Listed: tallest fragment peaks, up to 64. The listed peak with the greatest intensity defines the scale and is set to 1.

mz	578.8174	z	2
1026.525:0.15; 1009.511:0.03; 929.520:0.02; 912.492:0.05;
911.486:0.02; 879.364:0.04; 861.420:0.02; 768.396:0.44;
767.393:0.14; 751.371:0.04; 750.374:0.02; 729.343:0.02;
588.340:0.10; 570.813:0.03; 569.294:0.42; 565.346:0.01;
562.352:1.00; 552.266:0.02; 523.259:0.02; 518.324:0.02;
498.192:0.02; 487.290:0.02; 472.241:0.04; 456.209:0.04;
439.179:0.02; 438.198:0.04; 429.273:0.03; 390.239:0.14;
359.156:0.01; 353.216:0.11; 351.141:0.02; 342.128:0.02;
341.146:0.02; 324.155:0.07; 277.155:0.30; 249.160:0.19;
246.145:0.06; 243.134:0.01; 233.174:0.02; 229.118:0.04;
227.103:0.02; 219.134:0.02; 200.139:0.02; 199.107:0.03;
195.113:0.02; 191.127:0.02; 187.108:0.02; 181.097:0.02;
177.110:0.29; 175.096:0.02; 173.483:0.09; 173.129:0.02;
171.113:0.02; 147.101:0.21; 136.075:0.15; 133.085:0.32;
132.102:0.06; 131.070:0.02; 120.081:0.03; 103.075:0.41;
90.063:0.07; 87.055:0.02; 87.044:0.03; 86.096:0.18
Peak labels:
86.096 → L/I immonium
87.055 → N immonium
132.102 → y1
136.075 → Y immonium
229.118 → y2-NH3
246.145 → y2
249.160 → a2
277.155 → b2
324.155 → PPE internal
341.146 → PEN internal
390.239 → b3
438.198 → PPEN internal
472.241 → y4
487.290 → b4
552.266 → y5-NH3
569.294 → y5
588.340 → b5
750.374 → y7-NH3
767.393 → y7
911.486 → b8
Best candidate: YLIPTPPENI
Posterior probability: 99%
Lower-ranked matches: none found
Mods: none; Chemical formula: C55H85N11O16; Calculated monoisotopic mass: 1155.6176 Da; Mass error: +2.3 ppm; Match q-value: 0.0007; Source protein: E3 ubiquitin-protein ligase TRIP12 (TRIP12, Q14669); Location: 1453-1462; Neutral mass: 1155.620 Da

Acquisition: Taxonomy: Homo sapiens. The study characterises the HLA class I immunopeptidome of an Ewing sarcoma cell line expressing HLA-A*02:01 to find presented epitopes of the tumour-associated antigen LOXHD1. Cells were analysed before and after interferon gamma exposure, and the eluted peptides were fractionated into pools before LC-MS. Sample details: run type: fraction series; strain: SK-N-MC expressing HLA-A*02:01; material: cells; health: Ewing sarcoma; treatment: untreated; extract: HLA class I peptides (bb7.2 immunoprecipitation); fraction: 5. Protease: none. Data acquired on Orbitrap Fusion.